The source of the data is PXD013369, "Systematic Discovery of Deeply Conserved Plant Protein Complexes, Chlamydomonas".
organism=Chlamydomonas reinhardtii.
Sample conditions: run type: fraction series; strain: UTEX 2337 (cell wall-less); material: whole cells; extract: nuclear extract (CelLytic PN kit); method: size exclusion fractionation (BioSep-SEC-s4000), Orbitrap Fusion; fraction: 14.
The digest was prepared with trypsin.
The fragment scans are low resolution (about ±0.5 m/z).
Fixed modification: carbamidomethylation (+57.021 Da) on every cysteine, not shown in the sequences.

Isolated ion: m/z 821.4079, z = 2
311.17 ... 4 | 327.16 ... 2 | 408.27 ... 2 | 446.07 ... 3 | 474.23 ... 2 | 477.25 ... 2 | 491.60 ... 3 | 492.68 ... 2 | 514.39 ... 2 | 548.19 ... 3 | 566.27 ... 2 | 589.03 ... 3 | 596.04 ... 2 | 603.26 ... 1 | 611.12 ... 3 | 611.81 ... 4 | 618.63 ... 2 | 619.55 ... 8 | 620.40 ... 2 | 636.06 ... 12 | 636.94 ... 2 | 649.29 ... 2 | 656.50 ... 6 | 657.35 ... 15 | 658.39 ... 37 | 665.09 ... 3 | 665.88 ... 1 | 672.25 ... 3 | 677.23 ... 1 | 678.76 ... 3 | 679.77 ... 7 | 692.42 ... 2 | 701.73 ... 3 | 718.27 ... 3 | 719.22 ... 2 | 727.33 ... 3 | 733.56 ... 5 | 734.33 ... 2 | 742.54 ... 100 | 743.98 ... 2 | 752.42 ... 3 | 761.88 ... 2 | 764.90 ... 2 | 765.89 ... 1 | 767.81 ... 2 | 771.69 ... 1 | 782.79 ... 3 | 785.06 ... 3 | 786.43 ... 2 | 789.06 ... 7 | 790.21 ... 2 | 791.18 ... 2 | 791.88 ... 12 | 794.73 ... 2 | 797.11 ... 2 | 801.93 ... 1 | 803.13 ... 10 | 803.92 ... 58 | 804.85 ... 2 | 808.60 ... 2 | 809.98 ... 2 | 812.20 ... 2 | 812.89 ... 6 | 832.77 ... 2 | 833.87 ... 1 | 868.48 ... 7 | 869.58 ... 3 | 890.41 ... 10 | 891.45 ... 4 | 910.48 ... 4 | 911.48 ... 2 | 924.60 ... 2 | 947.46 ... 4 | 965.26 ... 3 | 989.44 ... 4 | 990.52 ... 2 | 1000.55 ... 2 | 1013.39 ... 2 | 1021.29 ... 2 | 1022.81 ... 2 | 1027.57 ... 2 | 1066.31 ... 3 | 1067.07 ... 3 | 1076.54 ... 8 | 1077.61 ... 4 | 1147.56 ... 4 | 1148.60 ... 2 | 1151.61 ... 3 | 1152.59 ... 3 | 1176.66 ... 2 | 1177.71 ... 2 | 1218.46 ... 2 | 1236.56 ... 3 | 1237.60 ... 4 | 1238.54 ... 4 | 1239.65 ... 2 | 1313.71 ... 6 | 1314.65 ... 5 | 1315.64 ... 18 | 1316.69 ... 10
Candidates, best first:
* SAPAPAASVTAEDAEVR - confident, 99%
Chemical formula: C68H112N20O27
Monoisotopic mass: 1640.8006 Da
Precursor error: +0.4 ppm
Explained intensity: 40%
Backbone bonds with an ion: 8 of 16
Source protein: Uncharacterized protein (CHLRE_07g354600v5, A0A2K3DLI6)
Organism: Chlamydomonas reinhardtii
Order taken from the database: S1-A2, P3-A4, P5-A6, T10-A11, E12-D13, A14-R17
Peaks accounted for: 474.23 (y4) | 718.27 (y6) | 890.41 (y8) | 989.44 (y9) | 1076.54 (y10) | 1147.56 (y11) | 1315.64 (y13) | 658.39 (y13++) | 742.54 (y15++) | 327.16 (b4) | 752.42 (b9) | 548.19 (b7-H2O) | 719.22 (y6 iso1) | 891.45 (y8 iso1) | 990.52 (y9 iso1) | 1077.61 (y10 iso1) | 1148.60 (y11 iso1) | 1316.69 (y13 iso1)